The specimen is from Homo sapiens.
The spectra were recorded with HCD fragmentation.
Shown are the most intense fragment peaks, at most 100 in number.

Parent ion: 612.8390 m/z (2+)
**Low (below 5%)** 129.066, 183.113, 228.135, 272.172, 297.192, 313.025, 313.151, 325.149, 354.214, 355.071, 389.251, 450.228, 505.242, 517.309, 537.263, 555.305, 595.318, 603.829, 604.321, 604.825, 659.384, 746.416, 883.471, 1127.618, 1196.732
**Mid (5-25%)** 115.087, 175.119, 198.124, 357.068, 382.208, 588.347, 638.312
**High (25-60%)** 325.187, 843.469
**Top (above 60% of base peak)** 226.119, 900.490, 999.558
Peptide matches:
- PQVGPSAAQTLR	very strong, 99%
Chemical formula: C52H89N17O17
Calculated mass: 1223.6622 Da
Intensity explained: 89%
Cleavages seen: 10 of 11
Source protein: A disintegrin and metalloproteinase with thrombospondin motifs 4 (ADAMTS4, O75173)
Neutral mass: 1223.663 Da
Explained peaks:
y1	175.119
y3	389.251
y4	517.309
y5	588.347
y6	659.384
y7	746.416
y8	843.469
y9	900.490
y10	999.558
y11	1127.618
b2	226.119
b3	325.187
b4	382.208
y9-NH3	883.471
y11-H2O^2+	555.305
a2	198.124
a3	297.192
a4	354.214
prec-H2O^2+	603.829
prec-NH3^2+	604.321
int QV	228.135
int GPSA	313.151
prec-NH3^2+ isotope	604.825